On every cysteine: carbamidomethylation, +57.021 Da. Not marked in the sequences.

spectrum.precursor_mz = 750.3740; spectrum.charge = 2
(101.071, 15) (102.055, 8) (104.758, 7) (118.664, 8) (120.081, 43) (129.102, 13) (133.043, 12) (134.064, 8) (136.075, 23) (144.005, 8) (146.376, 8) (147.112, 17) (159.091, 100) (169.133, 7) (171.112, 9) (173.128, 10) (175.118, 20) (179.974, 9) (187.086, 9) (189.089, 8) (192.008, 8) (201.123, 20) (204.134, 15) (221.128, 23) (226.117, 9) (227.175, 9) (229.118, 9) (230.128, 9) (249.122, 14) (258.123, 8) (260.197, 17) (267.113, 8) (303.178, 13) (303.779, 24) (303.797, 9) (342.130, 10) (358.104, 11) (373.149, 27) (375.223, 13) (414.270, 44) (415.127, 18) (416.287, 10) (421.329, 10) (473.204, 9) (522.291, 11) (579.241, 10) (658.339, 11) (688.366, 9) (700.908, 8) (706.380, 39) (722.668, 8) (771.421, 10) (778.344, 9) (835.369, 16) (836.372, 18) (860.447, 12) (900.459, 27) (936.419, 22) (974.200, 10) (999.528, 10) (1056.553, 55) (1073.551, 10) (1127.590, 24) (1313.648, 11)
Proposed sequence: GEWAGVELDEPLGK
Probability correct: 99%
Modified residues: none | Mass error: +2.0 ppm | Matched intensity: 37% | Bonds covered: 9 of 13 | From protein: CAP-Gly domain-containing linker protein 1-like (LOC116296118, A0A6P8I5A1) | Position in protein: 267-280 | Precursor neutral mass: 1498.733 Da
Explained peaks:
y1: 147.112
y2: 204.134
y4: 414.270
y6: 658.339
y7: 771.421
y8: 900.459
y9: 999.528
y10: 1056.553
y11: 1127.590
b3: 373.149
y1-18: 129.102
int. DEP: 342.130
imm E: 102.055
imm W: 159.091

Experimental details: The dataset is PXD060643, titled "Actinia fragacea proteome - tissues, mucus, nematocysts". The sample was obtained from Actinia fragacea. Recorded for this sample: material: nematocysts; extract: SDT buffer protein extract, trypsin digest. Digestion: trypsin. Instrument = Q Exactive HF.